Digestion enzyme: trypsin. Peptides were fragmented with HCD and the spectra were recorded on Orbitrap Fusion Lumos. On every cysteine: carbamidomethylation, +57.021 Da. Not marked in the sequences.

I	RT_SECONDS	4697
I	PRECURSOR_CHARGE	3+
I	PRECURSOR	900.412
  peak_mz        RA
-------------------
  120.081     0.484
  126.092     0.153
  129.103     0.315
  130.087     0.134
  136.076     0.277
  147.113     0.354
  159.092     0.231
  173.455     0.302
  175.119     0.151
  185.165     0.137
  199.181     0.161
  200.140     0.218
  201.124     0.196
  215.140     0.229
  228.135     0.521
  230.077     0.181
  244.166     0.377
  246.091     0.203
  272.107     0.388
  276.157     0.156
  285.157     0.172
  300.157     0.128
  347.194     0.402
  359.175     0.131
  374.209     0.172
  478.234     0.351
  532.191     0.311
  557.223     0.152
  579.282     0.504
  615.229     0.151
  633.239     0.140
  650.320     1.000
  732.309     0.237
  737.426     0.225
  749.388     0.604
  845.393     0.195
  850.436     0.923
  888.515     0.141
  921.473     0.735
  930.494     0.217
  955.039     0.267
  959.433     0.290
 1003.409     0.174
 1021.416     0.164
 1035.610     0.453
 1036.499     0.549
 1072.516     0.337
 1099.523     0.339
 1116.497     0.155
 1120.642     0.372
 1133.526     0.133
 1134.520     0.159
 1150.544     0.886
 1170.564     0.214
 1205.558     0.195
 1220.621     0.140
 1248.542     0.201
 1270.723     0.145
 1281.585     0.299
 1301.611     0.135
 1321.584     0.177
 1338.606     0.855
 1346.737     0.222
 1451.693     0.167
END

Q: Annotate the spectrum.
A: 147.113 y1; 276.157 y2; 347.194 y3; 478.234 y4; 579.282 y5; 650.320 y6; 749.388 y7; 850.436 y8; 921.473 y9; 1036.499 y10; 1150.544 y11; 1281.585 y12; 1338.606 y13; 1451.693 y14; 1205.558 y23++; 1021.416 b10; 1248.542 b12; 129.103 y1-H2O; 130.087 y1-NH3; 1133.526 y11-NH3; 1321.584 y13-NH3; 272.107 b3-H2O; 557.223 b6-H2O; 1003.409 b10-H2O; 1116.497 b11-H2O; 200.140 internal-LN-CO; 201.124 internal-TV; 228.135 internal-LN; 230.077 internal-ND; 246.091 internal-MN; 285.157 internal-NLG; 532.191 internal-PGMMD; 633.239 internal-PGMMDT; 1134.520 y11-NH3 isotope

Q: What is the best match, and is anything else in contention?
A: ASMPGMMDTVLNLGMNDATVATMAEK, 0.99